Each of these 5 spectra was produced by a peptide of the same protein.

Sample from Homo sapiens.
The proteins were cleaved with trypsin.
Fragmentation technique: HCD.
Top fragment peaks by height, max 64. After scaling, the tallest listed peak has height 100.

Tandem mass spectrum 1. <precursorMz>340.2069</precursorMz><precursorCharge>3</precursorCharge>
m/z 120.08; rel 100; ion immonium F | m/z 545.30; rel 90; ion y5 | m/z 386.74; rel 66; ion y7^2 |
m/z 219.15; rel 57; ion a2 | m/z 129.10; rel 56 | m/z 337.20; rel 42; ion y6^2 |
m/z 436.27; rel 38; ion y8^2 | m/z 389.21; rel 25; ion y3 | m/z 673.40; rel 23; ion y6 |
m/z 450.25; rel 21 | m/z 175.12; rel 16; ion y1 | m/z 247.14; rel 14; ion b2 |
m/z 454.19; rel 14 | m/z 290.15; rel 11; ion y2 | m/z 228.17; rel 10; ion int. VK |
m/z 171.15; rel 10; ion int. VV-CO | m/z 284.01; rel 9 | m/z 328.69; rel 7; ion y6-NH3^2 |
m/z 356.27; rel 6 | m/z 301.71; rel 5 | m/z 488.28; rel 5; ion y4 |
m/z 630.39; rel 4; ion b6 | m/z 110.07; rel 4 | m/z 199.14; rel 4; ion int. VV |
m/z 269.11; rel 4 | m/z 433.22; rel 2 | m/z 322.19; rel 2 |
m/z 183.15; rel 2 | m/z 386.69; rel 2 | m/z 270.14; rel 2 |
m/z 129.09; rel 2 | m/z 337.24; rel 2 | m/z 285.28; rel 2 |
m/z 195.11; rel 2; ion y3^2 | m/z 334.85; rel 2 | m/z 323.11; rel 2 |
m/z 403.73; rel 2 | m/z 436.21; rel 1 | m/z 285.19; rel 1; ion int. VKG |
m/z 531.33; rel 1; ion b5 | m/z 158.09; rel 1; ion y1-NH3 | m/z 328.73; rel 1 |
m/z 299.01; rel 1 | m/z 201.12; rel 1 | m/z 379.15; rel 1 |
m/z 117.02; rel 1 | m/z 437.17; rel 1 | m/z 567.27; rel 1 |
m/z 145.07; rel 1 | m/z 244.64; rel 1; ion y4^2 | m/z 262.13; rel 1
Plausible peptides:
  FVVKGVVDR (99%)

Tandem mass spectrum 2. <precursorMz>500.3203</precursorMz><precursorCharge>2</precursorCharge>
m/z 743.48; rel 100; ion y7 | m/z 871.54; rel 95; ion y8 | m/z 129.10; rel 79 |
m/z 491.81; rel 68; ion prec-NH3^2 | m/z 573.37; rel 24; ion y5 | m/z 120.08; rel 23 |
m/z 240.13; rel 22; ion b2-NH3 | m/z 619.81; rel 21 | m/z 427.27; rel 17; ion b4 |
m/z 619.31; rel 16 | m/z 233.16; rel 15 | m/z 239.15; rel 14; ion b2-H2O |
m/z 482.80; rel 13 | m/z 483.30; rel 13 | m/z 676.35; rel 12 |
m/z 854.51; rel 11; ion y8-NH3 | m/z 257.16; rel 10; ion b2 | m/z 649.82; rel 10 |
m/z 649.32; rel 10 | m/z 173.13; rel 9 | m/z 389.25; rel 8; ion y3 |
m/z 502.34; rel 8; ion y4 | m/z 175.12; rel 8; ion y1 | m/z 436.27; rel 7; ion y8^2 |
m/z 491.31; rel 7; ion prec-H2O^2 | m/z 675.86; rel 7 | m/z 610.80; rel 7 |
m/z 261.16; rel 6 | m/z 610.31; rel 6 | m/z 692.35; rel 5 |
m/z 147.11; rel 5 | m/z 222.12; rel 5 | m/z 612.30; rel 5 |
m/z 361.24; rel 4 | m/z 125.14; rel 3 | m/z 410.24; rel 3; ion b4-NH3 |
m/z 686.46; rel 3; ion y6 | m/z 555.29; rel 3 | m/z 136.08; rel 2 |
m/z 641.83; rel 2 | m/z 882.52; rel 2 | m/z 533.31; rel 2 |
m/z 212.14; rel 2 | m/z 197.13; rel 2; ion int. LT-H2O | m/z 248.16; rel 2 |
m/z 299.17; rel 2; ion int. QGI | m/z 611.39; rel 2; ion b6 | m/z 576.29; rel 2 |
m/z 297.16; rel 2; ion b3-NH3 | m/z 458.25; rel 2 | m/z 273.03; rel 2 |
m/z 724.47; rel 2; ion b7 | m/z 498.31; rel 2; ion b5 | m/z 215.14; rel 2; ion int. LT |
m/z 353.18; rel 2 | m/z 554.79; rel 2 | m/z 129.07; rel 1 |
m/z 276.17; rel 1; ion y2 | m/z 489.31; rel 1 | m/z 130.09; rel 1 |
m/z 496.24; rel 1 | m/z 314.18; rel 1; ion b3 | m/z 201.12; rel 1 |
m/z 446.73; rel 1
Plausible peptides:
  KQGIALLTR (99%)

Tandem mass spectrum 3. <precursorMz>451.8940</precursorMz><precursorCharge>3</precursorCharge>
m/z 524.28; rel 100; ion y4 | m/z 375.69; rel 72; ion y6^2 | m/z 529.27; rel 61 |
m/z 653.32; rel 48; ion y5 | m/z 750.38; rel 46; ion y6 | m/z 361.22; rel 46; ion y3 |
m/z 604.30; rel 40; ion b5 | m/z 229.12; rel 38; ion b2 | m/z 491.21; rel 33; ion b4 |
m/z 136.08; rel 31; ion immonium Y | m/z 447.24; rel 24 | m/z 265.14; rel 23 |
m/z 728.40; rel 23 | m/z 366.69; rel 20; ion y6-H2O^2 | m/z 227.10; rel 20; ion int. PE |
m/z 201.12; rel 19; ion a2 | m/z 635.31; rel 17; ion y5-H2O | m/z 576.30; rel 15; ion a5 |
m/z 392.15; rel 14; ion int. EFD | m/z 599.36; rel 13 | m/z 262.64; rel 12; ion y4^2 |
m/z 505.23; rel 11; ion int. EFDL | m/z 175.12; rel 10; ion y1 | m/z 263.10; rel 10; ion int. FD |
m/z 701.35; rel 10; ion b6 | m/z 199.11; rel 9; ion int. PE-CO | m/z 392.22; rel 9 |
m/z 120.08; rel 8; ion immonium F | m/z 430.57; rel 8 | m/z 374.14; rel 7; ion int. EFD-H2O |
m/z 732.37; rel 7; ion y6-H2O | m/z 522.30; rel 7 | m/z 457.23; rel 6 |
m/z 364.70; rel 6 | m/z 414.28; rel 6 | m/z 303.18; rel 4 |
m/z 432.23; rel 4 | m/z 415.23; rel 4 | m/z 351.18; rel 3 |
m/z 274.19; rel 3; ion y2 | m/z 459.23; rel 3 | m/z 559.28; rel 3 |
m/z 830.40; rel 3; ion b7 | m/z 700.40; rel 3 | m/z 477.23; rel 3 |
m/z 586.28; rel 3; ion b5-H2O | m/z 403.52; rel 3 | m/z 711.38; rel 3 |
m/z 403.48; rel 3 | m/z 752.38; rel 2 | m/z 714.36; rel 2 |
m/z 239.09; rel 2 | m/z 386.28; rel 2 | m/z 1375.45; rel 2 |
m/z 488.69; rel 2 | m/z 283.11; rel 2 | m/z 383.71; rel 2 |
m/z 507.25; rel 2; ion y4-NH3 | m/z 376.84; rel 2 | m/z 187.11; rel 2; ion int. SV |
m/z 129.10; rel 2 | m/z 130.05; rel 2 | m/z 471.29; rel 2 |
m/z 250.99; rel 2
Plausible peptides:
  VEFDLPEYSVR (99%)

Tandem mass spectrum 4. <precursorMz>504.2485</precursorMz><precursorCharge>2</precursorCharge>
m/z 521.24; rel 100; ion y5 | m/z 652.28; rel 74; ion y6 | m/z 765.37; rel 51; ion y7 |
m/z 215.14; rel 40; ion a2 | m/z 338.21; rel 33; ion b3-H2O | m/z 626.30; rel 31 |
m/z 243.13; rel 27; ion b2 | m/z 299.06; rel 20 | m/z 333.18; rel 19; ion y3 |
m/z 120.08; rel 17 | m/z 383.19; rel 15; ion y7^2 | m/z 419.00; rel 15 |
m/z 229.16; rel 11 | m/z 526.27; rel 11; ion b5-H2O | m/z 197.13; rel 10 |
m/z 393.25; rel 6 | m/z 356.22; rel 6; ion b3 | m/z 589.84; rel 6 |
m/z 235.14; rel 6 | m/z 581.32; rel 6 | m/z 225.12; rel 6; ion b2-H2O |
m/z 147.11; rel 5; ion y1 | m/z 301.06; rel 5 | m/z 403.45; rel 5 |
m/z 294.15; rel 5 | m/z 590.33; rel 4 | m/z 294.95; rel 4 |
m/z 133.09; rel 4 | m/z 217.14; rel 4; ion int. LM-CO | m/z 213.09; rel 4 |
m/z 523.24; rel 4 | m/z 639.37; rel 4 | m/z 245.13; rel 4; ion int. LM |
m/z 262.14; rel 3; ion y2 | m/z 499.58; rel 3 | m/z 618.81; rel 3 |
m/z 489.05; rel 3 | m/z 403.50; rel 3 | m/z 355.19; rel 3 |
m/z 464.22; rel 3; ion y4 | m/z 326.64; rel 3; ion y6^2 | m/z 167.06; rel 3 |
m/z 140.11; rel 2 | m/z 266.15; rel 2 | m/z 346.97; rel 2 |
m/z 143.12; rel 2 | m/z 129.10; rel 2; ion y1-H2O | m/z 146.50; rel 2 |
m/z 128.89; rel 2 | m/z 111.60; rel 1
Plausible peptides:
  Q(+0.98)LLMGMADK (99%)

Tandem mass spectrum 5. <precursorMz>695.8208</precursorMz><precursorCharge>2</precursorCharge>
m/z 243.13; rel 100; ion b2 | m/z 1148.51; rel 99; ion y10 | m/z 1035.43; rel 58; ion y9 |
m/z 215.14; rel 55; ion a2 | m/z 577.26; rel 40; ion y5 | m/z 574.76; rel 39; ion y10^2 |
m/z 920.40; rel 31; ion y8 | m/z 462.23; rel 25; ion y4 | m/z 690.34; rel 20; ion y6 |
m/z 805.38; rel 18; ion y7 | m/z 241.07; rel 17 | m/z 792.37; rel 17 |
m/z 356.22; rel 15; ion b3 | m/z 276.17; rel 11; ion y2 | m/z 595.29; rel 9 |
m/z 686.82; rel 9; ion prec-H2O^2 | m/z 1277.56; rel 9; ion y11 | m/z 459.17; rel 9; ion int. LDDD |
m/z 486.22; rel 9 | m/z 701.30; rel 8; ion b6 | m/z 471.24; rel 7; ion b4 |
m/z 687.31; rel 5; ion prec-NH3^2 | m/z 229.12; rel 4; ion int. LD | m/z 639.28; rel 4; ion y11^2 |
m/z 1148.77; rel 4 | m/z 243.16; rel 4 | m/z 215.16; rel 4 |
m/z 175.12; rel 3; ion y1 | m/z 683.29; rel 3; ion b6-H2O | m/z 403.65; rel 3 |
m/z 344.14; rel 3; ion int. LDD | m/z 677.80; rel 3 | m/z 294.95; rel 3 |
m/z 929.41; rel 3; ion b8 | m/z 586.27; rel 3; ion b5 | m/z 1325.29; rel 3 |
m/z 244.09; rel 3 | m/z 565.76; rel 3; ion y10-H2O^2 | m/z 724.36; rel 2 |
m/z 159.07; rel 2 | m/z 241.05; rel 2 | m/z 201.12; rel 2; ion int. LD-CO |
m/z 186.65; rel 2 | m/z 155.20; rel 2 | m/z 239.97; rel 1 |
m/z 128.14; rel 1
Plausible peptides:
  LQ(+0.98)LDDDIDGETR (99%)

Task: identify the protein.
Sorting nexin-30 (SNX30, Q5VWJ9).

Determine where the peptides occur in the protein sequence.
LQLDDDIDGETR (78-89), VEFDLPEYSVR (120-130), FVVKGVVDR (159-167), KQGIALLTR (213-221), QLLMGMADK (403-411).

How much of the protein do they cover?
50 out of 437 residues (11%).